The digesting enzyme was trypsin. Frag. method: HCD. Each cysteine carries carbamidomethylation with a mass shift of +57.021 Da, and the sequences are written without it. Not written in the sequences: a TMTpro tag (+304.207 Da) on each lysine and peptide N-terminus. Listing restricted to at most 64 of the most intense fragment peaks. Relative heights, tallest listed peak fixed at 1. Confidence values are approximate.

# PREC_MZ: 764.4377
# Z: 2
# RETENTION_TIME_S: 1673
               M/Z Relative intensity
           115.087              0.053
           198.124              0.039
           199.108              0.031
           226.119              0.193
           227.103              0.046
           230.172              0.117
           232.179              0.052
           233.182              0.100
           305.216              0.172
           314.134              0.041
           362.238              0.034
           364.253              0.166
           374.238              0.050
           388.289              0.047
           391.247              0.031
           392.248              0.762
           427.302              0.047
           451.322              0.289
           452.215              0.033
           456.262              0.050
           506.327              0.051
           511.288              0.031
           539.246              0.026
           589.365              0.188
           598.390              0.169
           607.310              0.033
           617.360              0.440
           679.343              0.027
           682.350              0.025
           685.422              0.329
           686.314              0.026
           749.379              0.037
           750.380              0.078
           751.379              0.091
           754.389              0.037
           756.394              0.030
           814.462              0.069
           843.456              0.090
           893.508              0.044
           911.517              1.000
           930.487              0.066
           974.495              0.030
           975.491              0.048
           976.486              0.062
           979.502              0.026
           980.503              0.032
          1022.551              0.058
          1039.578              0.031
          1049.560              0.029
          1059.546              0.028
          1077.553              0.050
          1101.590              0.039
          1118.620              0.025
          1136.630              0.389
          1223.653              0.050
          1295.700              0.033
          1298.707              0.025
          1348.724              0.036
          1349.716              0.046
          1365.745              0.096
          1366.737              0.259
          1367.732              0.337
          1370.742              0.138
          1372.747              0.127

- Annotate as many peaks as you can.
  451.322 (y1), 598.390 (y2), 685.422 (y3), 814.462 (y4), 911.517 (y5), 456.262 (y5²⁺), 1039.578 (y6), 1136.630 (y7), 392.248 (b1), 617.360 (b3), 843.456 (b5), 930.487 (b6), 1077.553 (b7), 893.508 (y5-H2O), 1022.551 (y6-NH3), 511.288 (y6-H2O²⁺), 1118.620 (y7-H2O), 1059.546 (b7-H2O), 364.253 (a1), 589.365 (a3), 1049.560 (a7), 198.124 (internal PQ-CO), 199.108 (internal PE-CO), 226.119 (internal PQ), 227.103 (internal PE), 314.134 (internal PES), 452.215 (internal PQPE), 539.246 (internal PQPES), 686.314 (internal PQPESF), 305.216 (tag ion)

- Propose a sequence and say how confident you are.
  1) SPQPESFK | confident, 99%